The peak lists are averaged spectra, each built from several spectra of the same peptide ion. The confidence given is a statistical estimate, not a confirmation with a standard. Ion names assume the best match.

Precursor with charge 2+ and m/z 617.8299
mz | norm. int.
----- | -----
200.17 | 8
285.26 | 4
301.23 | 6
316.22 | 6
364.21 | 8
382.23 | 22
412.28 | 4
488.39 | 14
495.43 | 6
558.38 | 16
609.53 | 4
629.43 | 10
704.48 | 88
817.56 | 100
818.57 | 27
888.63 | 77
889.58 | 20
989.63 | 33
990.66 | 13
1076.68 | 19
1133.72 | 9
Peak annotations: y7 = 817.56, y6 = 704.48, y8 = 888.63, y9 = 989.63, y7+i = 818.57, y8+i = 889.58, y10 = 1076.68, y11-H2O^2 = 558.38, y4 = 488.39, y9+i = 990.66, y11 = 1133.72, y9^2 = 495.43
Candidate: TGSTAIDTVELK (secure)
Mods: none
Theoretical neutral mass: 1233.6452 Da
Stretches of unproven order: D7-T8, V9-K12

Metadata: The biological source of the sample is Zea mays. The technique used to fragment the peptides was HCD. MS2 resolution: low (0.5 m/z tolerance).